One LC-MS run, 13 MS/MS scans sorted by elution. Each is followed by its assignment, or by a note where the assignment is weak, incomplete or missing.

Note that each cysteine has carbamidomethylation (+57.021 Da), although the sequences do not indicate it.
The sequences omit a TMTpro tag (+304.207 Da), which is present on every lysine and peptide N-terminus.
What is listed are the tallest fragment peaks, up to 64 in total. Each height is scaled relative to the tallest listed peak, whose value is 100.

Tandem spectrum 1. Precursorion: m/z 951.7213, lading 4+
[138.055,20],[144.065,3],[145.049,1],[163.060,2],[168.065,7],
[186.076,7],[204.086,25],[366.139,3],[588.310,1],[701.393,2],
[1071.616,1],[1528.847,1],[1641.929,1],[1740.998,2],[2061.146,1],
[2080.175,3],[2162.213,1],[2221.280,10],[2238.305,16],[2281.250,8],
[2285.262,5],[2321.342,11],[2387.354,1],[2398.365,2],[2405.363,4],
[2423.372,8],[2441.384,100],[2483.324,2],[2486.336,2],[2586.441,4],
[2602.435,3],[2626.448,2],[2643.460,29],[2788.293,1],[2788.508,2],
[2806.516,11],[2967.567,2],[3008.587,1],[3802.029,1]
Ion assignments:
ion	m/z
y5	588.310
y6	701.393
y10	1071.616
HexNAc fragment	138.055
HexNAc fragment	144.065
HexNAc-2H2O	168.065
HexNAc-H2O	186.076
HexNAc	204.086
HexHexNAc	366.139
Y0	2238.305
Y1	2441.384
Y3	2806.516
Matches:
1. GKANSTGTLVITNPTR plus an N-glycan near 1566 Da; its composition is open	90%

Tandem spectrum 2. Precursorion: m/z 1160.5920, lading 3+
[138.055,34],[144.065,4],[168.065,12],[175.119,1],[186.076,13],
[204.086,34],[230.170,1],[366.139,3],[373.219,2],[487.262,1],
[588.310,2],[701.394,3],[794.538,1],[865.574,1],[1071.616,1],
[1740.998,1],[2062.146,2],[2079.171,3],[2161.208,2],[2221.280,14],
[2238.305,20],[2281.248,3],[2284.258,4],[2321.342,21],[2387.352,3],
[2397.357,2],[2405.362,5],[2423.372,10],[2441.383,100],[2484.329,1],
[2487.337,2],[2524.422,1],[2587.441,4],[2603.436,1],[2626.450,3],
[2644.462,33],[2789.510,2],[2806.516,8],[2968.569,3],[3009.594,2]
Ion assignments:
ion	m/z
y1	175.119
y3	373.219
y4	487.262
y5	588.310
y6	701.394
y10	1071.616
b2	794.538
b3	865.574
HexNAc fragment	138.055
HexNAc fragment	144.065
HexNAc-2H2O	168.065
HexNAc-H2O	186.076
HexNAc	204.086
HexHexNAc	366.139
Y0	2238.305
Y1	2441.383
Y1+Fuc	2587.441
Y2	2644.462
Y3	2806.516
Y4	2968.569
Matches:
1. GKAN(HexNAc3Hex3Fuc1)STGTLVITNPTR	90%

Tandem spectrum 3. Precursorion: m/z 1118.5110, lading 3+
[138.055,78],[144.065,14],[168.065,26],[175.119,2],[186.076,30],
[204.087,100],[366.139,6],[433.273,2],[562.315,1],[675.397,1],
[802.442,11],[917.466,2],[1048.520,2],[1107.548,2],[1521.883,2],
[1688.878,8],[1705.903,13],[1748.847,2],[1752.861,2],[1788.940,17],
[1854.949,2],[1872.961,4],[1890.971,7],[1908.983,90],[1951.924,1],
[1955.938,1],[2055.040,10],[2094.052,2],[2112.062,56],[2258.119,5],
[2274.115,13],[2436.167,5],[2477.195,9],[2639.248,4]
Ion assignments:
ion	m/z
y1	175.119
y7	802.442
y8	917.466
b1	433.273
b2	562.315
b3	675.397
HexNAc fragment	138.055
HexNAc fragment	144.065
HexNAc-2H2O	168.065
HexNAc-H2O	186.076
HexNAc	204.087
HexHexNAc	366.139
Y0	1705.903
Y1	1908.983
Y1+Fuc	2055.040
Y2	2112.062
Y2+Fuc	2258.119
Y3	2274.115
Y4	2436.167
Matches:
1. QELN(HexNAc5Hex3Fuc1)DSLQVAER	90%

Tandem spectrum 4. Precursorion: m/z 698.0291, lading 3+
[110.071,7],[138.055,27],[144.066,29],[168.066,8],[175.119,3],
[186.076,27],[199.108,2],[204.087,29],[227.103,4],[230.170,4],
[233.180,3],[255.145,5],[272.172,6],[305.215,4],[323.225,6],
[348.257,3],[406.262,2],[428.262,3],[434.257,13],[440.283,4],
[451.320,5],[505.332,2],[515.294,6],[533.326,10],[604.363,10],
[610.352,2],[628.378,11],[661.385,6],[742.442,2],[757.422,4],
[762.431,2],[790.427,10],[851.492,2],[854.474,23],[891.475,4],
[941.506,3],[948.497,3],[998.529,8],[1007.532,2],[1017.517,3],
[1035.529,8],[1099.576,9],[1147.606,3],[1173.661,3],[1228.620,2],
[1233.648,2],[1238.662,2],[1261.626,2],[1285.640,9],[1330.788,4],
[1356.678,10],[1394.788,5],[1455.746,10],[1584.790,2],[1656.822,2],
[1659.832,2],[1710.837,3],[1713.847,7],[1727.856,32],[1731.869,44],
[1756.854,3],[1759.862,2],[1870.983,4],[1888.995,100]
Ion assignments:
ion	m/z
y1	175.119
y2	272.172
y4	428.262
y5	515.294
y6	628.378
y7	757.422
y8	854.474
y9	941.506
y10	998.529
y11	1099.576
y12	1228.620
y13	1285.640
y14	1356.678
y15	1455.746
b1	434.257
b2	533.326
b3	604.363
b4	661.385
b5	790.427
b6	891.475
b7	948.497
b8	1035.529
b10	1261.626
y2-NH3	255.145
b8-H2O	1017.517
a1	406.262
a2	505.332
a5	762.431
a8	1007.532
HexNAc fragment	138.055
HexNAc fragment	144.066
HexNAc-2H2O	168.066
HexNAc-H2O	186.076
HexNAc	204.087
Y0	1888.995
int. PE-CO	199.108
int. PE	227.103
intact tag	305.215
Matches:
1. EVAGETGSPELSGVPR, carrying O-linked sugar of composition HexNAc1 (+203.079 Da) at an undetermined site	90%

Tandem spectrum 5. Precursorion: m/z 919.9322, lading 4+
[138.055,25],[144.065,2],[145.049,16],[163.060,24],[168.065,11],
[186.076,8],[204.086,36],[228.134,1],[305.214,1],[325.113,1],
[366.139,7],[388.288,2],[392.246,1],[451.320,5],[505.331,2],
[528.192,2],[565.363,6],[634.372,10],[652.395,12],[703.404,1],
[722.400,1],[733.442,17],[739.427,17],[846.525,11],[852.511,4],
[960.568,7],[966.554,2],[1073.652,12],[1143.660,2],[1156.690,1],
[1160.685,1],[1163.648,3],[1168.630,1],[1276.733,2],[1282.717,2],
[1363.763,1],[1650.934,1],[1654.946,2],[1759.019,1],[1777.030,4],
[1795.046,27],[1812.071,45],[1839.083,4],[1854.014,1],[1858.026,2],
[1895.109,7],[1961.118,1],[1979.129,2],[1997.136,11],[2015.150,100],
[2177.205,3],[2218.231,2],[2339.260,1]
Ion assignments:
ion	m/z
y1	451.320
y2	565.363
y3	652.395
y4	739.427
y5	852.511
y6	966.554
b1	392.246
b2	505.331
b3	634.372
b4	733.442
b5	846.525
b6	960.568
b7	1073.652
b8	1160.685
y4-NH3	722.400
b8-NH3	1143.660
HexNAc fragment	138.055
HexNAc fragment	144.065
HexNAc-2H2O	168.065
HexNAc-H2O	186.076
HexNAc	204.086
HexHexNAc	366.139
Hex2HexNAc	528.192
Y0	1812.071
Y1	2015.150
Y2	2218.231
int. LN	228.134
intact tag	305.214
Matches:
1. SLEVLN(HexNAc2Hex9)LSSNK	90%

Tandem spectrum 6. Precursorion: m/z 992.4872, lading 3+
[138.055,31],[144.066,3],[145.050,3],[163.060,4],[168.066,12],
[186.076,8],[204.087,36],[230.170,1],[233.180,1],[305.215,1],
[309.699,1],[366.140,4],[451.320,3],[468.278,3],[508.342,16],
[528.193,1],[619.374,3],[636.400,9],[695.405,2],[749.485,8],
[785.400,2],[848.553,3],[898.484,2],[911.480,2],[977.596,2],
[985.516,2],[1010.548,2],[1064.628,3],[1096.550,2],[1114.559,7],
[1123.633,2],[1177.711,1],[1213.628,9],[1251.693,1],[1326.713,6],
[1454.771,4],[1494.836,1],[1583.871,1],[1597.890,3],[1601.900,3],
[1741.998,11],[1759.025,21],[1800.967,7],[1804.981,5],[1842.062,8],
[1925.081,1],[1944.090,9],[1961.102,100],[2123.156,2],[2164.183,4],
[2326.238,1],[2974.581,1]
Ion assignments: no assignments
Matches: none found

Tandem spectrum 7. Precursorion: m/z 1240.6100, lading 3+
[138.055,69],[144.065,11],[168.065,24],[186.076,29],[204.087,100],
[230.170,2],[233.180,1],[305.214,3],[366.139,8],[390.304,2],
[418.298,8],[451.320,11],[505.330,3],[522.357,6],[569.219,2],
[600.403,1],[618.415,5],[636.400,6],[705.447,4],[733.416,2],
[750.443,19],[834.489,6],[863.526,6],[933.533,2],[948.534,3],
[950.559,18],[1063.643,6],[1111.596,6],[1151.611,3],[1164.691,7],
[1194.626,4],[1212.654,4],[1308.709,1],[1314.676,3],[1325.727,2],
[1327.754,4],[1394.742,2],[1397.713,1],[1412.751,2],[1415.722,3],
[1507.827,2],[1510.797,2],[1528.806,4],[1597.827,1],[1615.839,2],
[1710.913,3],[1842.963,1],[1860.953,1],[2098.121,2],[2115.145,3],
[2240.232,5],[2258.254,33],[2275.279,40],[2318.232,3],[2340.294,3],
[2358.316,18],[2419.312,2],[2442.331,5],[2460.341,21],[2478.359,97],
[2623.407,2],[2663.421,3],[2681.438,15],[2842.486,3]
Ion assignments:
ion	m/z
y1	451.320
y2	522.357
y3	636.400
y4	750.443
y5	863.526
y6	950.559
y7	1063.643
y8	1164.691
y9	1327.754
b1	418.298
b2	505.330
b3	618.415
b4	705.447
b5	834.489
b6	948.534
b7	1111.596
b8	1212.654
b9	1325.727
b10	1412.751
y4-NH3	733.416
y6-NH3	933.533
b3-H2O	600.403
b8-H2O	1194.626
b9-NH3	1308.709
b10-H2O	1394.742
b11-H2O	1507.827
a1	390.304
HexNAc fragment	138.055
HexNAc fragment	144.065
HexNAc-2H2O	168.065
HexNAc-H2O	186.076
HexNAc	204.087
HexHexNAc	366.139
Y0	2275.279
Y1	2478.359
Y2	2681.438
intact tag	305.214
Matches:
1. LSLSENYTLSINNAK, glycosylated (about 1445 Da of glycan, composition uncertain)	90%

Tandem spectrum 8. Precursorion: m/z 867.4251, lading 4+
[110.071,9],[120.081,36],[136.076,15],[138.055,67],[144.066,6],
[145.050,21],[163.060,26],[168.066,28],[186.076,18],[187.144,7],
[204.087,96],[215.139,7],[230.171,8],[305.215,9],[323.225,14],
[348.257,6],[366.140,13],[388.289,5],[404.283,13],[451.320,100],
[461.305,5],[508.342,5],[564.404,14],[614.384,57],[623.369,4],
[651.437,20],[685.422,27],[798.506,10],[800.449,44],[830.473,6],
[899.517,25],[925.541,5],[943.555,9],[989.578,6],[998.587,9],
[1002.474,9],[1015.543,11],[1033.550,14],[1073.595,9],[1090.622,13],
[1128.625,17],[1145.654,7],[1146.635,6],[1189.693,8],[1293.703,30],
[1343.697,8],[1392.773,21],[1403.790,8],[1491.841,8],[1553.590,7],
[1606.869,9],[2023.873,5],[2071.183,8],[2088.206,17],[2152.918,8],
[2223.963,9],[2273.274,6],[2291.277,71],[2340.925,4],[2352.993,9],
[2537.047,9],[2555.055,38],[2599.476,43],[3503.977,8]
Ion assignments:
ion	m/z
y1	451.320
y2	614.384
y3	685.422
y4	800.449
y5	899.517
y6	998.587
y7	1145.654
b1	404.283
b2	461.305
b6	830.473
b7	943.555
b8	1090.622
b9	1189.693
b11	1403.790
y7-NH3	1128.625
b7-H2O	925.541
b8-NH3	1073.595
HexNAc fragment	138.055
HexNAc fragment	144.066
HexNAc-2H2O	168.066
HexNAc-H2O	186.076
HexNAc	204.087
HexHexNAc	366.140
Y0	2088.206
Y1	2291.277
int. TL-CO	187.144
int. TL	215.139
immonium F	120.081
immonium Y	136.076
intact tag	305.215
Matches:
1. VGPN(HexNAc2Hex6)GTLFVVDAYK	90%

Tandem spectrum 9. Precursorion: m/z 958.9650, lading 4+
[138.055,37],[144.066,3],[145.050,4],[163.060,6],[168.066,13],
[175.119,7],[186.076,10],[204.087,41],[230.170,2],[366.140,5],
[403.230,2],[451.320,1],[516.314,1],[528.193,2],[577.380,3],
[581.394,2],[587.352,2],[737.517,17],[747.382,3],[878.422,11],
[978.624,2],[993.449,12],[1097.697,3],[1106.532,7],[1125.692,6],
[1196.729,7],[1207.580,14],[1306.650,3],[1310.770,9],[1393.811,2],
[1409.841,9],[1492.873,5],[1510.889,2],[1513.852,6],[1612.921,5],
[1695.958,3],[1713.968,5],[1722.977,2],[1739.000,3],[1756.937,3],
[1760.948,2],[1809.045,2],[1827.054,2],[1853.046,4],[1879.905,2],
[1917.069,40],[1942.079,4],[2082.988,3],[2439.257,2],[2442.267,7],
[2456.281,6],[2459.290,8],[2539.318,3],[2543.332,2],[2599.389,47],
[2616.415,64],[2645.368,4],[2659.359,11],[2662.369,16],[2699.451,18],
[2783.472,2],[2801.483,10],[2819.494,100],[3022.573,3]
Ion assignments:
ion	m/z
y1	175.119
y3	403.230
y4	516.314
y5	587.352
y6	747.382
y7	878.422
y8	993.449
y9	1106.532
y10	1207.580
y11	1306.650
y17	1879.905
b1	737.517
b4	978.624
b5	1125.692
b6	1196.729
b7	1310.770
b8	1409.841
b9	1510.889
b11	1739.000
b9-H2O	1492.873
a5	1097.697
HexNAc fragment	138.055
HexNAc fragment	144.066
HexNAc-2H2O	168.066
HexNAc-H2O	186.076
HexNAc	204.087
HexHexNAc	366.140
Hex2HexNAc	528.193
Y0	2616.415
Y1	2819.494
Y2	3022.573
Matches:
1. KPGSFAN(HexNAc2Hex5)VTIDMCAIIDR	90%

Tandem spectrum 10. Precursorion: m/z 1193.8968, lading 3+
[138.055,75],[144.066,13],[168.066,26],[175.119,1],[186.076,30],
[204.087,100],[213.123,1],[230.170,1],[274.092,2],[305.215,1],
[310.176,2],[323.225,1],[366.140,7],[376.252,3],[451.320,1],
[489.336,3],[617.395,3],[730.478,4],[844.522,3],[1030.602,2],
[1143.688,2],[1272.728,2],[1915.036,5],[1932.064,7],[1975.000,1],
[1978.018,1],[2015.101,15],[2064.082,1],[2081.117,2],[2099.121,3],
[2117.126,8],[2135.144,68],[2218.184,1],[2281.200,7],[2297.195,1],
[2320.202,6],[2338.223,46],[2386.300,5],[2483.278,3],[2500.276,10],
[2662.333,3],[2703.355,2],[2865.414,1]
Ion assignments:
ion	m/z
y1	175.119
b1	376.252
b2	489.336
b3	617.395
b4	730.478
b5	844.522
b6	1030.602
b7	1143.688
b8	1272.728
HexNAc fragment	138.055
HexNAc fragment	144.066
HexNAc-2H2O	168.066
HexNAc-H2O	186.076
HexNAc	204.087
HexHexNAc	366.140
Y0	1932.064
Y1	2135.144
Y1+Fuc	2281.200
Y2	2338.223
Y3	2500.276
Y4	2662.333
intact tag	305.215
Matches:
1. ALQLNWLENGN(HexNAc5Hex3Fuc1)LSR	90%

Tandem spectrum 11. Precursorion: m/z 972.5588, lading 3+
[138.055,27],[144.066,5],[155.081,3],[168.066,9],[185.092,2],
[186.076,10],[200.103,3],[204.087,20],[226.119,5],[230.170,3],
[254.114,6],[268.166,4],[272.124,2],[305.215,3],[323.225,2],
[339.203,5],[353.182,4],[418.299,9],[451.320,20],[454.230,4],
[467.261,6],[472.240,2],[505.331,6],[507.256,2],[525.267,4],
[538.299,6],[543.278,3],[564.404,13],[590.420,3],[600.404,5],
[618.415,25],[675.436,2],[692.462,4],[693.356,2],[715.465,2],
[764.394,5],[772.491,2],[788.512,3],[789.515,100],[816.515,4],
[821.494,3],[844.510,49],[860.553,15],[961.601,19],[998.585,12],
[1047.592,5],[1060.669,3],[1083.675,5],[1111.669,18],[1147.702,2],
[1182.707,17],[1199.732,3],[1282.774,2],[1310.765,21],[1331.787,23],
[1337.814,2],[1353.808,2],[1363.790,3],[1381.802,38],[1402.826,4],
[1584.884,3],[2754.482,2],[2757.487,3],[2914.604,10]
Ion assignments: no assignments
Matches: no confident match

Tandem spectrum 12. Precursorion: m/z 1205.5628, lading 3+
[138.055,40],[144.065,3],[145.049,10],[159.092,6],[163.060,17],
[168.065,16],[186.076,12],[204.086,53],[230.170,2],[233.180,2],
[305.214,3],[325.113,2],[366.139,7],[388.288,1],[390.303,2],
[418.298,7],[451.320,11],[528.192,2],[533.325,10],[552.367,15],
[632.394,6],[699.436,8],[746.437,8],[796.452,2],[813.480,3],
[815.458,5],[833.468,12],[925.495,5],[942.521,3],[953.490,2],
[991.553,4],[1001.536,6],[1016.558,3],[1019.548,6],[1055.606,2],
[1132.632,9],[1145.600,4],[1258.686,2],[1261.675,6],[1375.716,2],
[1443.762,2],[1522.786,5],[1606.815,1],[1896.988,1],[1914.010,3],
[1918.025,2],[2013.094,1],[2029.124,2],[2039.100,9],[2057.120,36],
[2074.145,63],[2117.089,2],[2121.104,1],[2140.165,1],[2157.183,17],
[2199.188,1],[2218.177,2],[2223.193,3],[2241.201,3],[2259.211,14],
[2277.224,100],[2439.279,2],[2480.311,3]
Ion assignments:
ion	m/z
y1	451.320
y2	552.367
y3	699.436
y4	813.480
y5	942.521
y6	1055.606
b1	418.298
b2	533.325
b3	632.394
b4	746.437
b5	833.468
b6	1019.548
b7	1132.632
b8	1261.675
b9	1375.716
b10	1522.786
y4-NH3	796.452
y5-NH3	925.495
b5-H2O	815.458
b6-H2O	1001.536
b11-NH3	1606.815
a1	390.303
a6	991.553
HexNAc fragment	138.055
HexNAc fragment	144.065
HexNAc-2H2O	168.065
HexNAc-H2O	186.076
HexNAc	204.086
HexHexNAc	366.139
Hex2HexNAc	528.192
Y0	2074.145
Y1	2277.224
Y2	2480.311
immonium W	159.092
intact tag	305.214
Matches:
1. IDVNSWIEN(HexNAc2Hex7)FTK	90%

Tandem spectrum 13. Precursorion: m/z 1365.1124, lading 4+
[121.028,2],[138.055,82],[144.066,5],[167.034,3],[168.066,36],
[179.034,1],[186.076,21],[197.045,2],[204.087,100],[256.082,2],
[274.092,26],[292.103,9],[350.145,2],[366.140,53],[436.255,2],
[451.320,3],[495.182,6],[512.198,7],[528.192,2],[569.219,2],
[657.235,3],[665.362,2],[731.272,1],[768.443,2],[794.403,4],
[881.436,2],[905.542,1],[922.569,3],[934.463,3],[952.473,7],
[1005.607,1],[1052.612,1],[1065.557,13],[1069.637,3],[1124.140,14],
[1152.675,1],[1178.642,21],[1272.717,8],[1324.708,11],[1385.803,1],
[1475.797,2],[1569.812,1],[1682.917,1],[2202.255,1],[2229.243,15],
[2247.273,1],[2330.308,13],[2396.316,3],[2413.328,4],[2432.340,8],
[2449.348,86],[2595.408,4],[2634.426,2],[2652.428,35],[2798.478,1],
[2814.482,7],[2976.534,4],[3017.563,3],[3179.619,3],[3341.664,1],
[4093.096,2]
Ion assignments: no assignments
Matches: unassigned

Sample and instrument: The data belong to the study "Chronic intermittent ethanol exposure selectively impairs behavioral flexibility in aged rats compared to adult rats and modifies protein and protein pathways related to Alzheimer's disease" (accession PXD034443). Source organism: Rattus norvegicus. Conditions of this sample: material: hippocampus; time: aged (70 weeks old at start); tmt mix: ethanol gavage and water gavage rats; fraction: 9. The protease used was trypsin. These spectra were measured on Q Exactive HF.